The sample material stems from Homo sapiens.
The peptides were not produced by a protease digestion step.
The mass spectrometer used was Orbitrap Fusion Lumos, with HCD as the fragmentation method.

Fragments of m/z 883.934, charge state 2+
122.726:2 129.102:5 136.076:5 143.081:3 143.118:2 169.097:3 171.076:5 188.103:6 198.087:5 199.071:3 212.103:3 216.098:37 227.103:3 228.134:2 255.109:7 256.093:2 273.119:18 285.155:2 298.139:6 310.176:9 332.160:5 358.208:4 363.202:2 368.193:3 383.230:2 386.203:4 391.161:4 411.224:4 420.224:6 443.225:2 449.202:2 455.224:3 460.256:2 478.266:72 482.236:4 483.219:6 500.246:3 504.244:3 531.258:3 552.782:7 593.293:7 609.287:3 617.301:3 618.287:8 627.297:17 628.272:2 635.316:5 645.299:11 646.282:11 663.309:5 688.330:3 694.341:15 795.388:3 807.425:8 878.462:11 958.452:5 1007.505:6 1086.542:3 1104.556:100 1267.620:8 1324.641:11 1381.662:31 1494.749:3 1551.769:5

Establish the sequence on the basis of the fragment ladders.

The precursor at m/z 883.934, charge 2+, has a neutral mass of 1765.853 Da.

The y-ion series, read from the C-terminus, with a start of 19.018 (water plus a proton):
y2 310.176: +291.158 = a gap that fits K + Y (order open)
y4 478.266: +168.090 = a gap that fits A + P (order open)
y5 593.293: +115.027 = D
y6 694.341: +101.048 = T
y7 807.425: +113.084 = L/I
y8 878.462: +71.037 = A
y9 1007.505: +129.043 = E
y10 1104.556: +97.051 = P
y11 1267.620: +163.064 = Y
y12 1324.641: +57.021 = G
y13 1381.662: +57.021 = G
y14 1494.749: +113.087 = L/I
y15 1551.769: +57.020 = G
Interval from the last y ion to the full peptide (MH+): 215.09 = a gap that fits N + T, or Q + S (order open)

b series, read from the N-terminus, starting from a proton (1.007):
b2 216.098: +215.091 = a gap that fits N + T, or Q + S (order open)
b3 273.119: +57.021 = G
b4 386.203: +113.084 = L/I
b5 443.225: +57.022 = G
b6 500.246: +57.021 = G
b7 663.309: +163.063 = Y

Result: [gap 215.091]GLGGYPEALTD[gap 168.090][gap 291.158], incomplete where a mass is shown. Mass does not tell L from I, so L stands for either.

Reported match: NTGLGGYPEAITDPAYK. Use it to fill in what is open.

215.091 = NT (calculated 215.091)
168.090 = PA (calculated 168.090)
291.158 = YK (calculated 291.158)
Its calculated mass is 1765.852 Da, and the precursor gives 1765.853.

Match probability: 0.99
Peak assignments: 1104.56 = y10 | 478.27 = y4 | 216.10 = b2 | 1381.66 = y13 | 273.12 = b3 | 627.30 = int(PEAITD) | 694.34 = y6 | 645.30 = b7-H2O | 646.28 = b7-NH3 | 1324.64 = y12 | 878.46 = y8 | 310.18 = y2 | 807.43 = y7 | 1267.62 = y11 | 593.29 = y5 | 255.11 = b3-H2O | 552.78 = y10²⁺ | 1007.51 = y9 | 298.14 = int(PEA) | 188.10 = a2 | 483.22 = b6-NH3 | 635.32 = a7 | 663.31 = b7 | 198.09 = b2-H2O | 1551.77 = y15 | 136.08 = immonium Y | 129.10 = y1-H2O | 332.16 = int(PAY) | 482.24 = b6-H2O | 386.20 = b4 | 358.21 = a4 | 411.22 = int(PEAI) | 169.10 = int(PA) | 1086.54 = y10-H2O | 199.07 = b2-NH3 | 368.19 = b4-H2O | 500.25 = b6 | 227.10 = int(PE) | 1494.75 = y14 | 228.13 = int(GLG) | 285.16 = int(GLGG) | 256.09 = b3-NH3 | 363.20 = y3-H2O | 443.23 = b5 | 460.26 = y4-H2O